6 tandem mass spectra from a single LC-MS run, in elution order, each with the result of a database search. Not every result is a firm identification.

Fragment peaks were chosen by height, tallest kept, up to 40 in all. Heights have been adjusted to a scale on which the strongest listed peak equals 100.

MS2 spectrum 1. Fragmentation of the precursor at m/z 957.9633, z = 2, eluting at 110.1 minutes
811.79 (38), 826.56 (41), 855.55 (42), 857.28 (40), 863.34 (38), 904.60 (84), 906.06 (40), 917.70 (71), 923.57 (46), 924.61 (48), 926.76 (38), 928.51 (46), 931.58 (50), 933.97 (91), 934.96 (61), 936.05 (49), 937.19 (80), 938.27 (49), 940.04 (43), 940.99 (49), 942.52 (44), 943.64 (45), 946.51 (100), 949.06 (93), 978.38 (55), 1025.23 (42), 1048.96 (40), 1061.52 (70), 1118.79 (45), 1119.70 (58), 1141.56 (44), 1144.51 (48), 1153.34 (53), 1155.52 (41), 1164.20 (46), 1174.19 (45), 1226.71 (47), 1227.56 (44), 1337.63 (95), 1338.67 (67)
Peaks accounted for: y8 = 863.34; y9 = 978.38; y10 = 1141.56; y12 = 1337.63; precursor-H2O^2+ = 949.06; y12 iso1 = 1338.67
Candidate: FEVDSPVYN[Deamidated]ATWSASLK
Probability: 50%
Competing matches: something else (prob. 50%)
Observed mass: 1913.912 Da

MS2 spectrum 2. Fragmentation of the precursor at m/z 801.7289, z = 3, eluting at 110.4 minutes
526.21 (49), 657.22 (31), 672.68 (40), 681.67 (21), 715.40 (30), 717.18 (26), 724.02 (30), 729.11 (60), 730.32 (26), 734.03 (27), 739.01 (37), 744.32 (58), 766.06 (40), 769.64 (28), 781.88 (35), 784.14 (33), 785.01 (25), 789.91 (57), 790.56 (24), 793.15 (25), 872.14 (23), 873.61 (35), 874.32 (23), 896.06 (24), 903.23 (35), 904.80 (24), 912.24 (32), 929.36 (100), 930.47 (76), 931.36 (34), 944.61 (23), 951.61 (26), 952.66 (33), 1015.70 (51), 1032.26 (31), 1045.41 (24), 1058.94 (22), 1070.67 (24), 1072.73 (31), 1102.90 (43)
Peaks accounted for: y4 = 526.21; y5 = 657.22; y6 = 744.32; y7 = 872.14; y8 = 929.36; y16^2+ = 951.61; y18^2+ = 1058.94; b12^2+ = 681.67; b16^2+ = 874.32; y8 iso1 = 930.47
Candidate: VTSTLTIKESDWLGQSMFTCR
Probability: 99%
Mods: none
Observed mass: 2402.165 Da
Stretches of unproven order: V1-S3, T4-L5, T6-W12, F18-R21

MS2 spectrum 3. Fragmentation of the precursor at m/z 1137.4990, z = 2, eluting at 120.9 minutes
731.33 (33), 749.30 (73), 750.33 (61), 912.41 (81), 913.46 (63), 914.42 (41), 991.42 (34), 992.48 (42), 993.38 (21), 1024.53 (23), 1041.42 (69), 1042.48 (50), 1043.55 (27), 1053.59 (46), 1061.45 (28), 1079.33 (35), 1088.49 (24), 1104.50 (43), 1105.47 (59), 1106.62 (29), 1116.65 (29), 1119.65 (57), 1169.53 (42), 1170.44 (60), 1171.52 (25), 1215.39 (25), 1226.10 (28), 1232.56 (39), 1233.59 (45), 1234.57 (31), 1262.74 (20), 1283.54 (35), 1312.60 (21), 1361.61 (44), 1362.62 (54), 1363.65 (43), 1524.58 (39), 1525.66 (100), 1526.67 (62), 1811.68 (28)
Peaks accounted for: y7 = 749.30; y8 = 912.41; y9 = 1041.42; y10 = 1170.44; y11 = 1283.54; b9 = 991.42; b10 = 1104.50; b11 = 1233.59; b12 = 1362.62; b13 = 1525.66; b16 = 1811.68; y9-NH3 = 1024.53; b11-H2O = 1215.39; y9 iso1 = 1042.48; y10 iso1 = 1171.52; b11 iso1 = 1234.57; b12 iso1 = 1363.65; b13 iso1 = 1526.67
Candidate: AAC[Carbamidomethyl]AQLNDFLQ[Deamidated]EYGTQGC[Carbamidomethyl]QV
Probability: 30%
Competing matches: AAC[Carbamidomethyl]AQLN[Deamidated]DFLQEYGTQGC[Carbamidomethyl]QV (prob. 20%); AAC[Carbamidomethyl]AQ[Deamidated]LNDFLQEYGTQGC[Carbamidomethyl]QV (prob. 20%); AAC[Carbamidomethyl]AQLNDFLQEYGTQ[Deamidated]GC[Carbamidomethyl]QV (prob. 5%); something else (prob. 25%)
The peaks do not settle the modification site.
Observed mass: 2272.983 Da

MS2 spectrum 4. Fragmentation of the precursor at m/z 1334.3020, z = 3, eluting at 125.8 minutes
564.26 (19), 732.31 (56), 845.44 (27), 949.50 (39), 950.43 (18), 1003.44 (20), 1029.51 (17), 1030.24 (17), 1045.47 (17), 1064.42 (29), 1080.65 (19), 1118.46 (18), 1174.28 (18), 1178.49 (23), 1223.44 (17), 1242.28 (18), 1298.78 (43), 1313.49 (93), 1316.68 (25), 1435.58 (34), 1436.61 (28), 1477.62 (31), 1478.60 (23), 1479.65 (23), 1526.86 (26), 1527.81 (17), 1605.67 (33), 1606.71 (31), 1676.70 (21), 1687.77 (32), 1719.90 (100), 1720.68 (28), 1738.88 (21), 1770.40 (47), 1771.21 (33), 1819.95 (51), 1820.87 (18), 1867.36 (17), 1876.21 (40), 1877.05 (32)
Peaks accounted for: y7 = 949.50; y8 = 1064.42; y11 = 1477.62; y17^2+ = 1029.51; y20^2+ = 1174.28; y33^2+ = 1876.21; b5 = 564.26; b28^2+ = 1526.86; y33-NH3^2+ or y33-H2O^2+ = 1867.36; y7 iso1 = 950.43; y11 iso1 = 1478.60
Candidate: HLIVTPSGC[Carbamidomethyl]GEQN[Deamidated]M[Oxidation]IGMTPTVIAVHYLDETEQWEK
Probability: 20%
Competing matches: HLIVTPSGC[Carbamidomethyl]GEQ[Deamidated]NM[Oxidation]IGMTPTVIAVHYLDETEQWEK (prob. 10%); HLIVTPSGC[Carbamidomethyl]GEQN[Deamidated]MIGM[Oxidation]TPTVIAVHYLDETEQWEK (prob. 10%); HLIVTPSGC[Carbamidomethyl]GEQNM[Oxidation]IGMTPTVIAVHYLDETEQ[Deamidated]WEK (prob. 5%); something else (prob. 55%)
The peaks do not settle the modification site.
Observed mass: 3999.884 Da

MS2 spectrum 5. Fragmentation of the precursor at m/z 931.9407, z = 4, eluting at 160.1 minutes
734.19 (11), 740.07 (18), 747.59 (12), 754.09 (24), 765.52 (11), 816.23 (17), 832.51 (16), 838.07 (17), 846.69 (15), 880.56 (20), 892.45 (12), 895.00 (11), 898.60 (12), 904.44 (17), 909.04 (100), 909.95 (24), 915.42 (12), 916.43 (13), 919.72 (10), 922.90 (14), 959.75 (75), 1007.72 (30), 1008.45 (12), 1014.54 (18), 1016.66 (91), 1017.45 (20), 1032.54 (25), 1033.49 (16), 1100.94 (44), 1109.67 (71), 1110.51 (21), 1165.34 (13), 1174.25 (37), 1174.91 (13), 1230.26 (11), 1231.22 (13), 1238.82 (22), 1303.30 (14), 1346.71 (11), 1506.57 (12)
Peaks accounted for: y13^2+ = 765.52; y15^2+ = 880.56; y16^2+ = 909.04; y17^2+ = 959.75; y18^2+ = 1016.66; y19^2+ = 1109.67; y20^2+ = 1174.25; y21^2+ = 1238.82; y22^2+ = 1303.30; y23^2+ = 1346.71; b7 = 832.51; b9 = 1032.54; b13 = 1506.57; b13^2+ = 754.09; b21^2+ = 1230.26; y18-H2O^2+ = 1007.72; b8-H2O = 915.42; b9-H2O = 1014.54; b9 iso1 = 1033.49
Candidate: YFAHSILTVSEEEWNTGQ[Deamidated]TYTC[Carbamidomethyl]VVAHEALPNR selected as M+1
Probability: 35%
Competing matches: YFAHSILTVSEEEWN[Deamidated]TGQTYTC[Carbamidomethyl]VVAHEALPN[Deamidated]R (prob. 25%); YFAHSILTVSEEEWN[Deamidated]TGQTYTC[Carbamidomethyl]VVAHEALPNR selected as M+1 (prob. 20%); YFAHSILTVSEEEWN[Deamidated]TGQ[Deamidated]TYTC[Carbamidomethyl]VVAHEALPNR (prob. 5%); something else (prob. 15%)
Observed mass: 3723.734 Da (M+1 peak)

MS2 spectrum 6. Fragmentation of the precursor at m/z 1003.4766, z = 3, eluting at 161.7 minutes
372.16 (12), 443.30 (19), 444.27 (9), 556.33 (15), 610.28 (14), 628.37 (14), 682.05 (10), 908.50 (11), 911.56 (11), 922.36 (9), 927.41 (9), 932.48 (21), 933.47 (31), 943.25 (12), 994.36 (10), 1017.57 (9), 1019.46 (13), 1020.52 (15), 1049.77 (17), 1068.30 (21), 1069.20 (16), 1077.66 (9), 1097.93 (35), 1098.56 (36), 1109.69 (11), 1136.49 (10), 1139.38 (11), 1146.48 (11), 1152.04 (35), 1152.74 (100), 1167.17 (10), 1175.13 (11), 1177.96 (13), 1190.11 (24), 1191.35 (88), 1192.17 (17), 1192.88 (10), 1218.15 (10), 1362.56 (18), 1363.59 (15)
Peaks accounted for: no assignments
Candidate: no confident match
Observed mass: 3007.408 Da

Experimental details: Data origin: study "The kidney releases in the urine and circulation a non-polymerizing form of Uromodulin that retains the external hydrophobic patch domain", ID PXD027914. Species sampled: Homo sapiens. Recorded for this sample: method: Orbitrap Fusion Lumos, trypsin digest, CID. Peptides were produced with trypsin as the protease. The technique used to fragment the peptides was CID. Fragments were measured at unit resolution, so match them within 0.5 m/z.